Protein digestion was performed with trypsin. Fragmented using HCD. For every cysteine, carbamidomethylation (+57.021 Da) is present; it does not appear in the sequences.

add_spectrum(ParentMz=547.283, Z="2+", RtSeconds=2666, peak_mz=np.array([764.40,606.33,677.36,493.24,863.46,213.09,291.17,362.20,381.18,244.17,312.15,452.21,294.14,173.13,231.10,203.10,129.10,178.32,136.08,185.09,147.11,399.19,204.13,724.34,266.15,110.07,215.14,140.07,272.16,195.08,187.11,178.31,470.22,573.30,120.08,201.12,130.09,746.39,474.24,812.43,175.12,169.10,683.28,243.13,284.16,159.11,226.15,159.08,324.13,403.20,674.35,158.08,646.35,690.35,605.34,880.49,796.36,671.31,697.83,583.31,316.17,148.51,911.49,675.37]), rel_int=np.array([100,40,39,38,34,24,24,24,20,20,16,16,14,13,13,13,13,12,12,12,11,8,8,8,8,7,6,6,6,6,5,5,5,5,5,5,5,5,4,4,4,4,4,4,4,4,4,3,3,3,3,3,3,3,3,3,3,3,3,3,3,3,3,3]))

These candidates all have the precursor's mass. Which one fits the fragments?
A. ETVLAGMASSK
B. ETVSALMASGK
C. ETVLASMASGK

B = ETVSALMASGK.

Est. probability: 0.99
Assigned peaks:
| m/z | ion |
|---|---|
| 147.11 | y1 |
| 204.13 | y2 |
| 291.17 | y3 |
| 362.20 | y4 |
| 493.24 | y5 |
| 606.33 | y6 |
| 677.36 | y7 |
| 764.40 | y8 |
| 863.46 | y9 |
| 231.10 | b2 |
| 129.10 | y1-18 |
| 130.09 | y1-17 |
| 187.11 | y2-17 |
| 746.39 | y8-18 |
| 213.09 | b2-18 |
| 312.15 | b3-18 |
| 399.19 | b4-18 |
| 470.22 | b5-18 |
| 583.31 | b6-18 |
| 203.10 | a2 |
| 159.08 | int. SA |
| 173.13 | int. TV-28 |
| 201.12 | int. TV |
| 272.16 | int. SAL |
| 316.17 | int. ALM |
| 403.20 | int. SALM |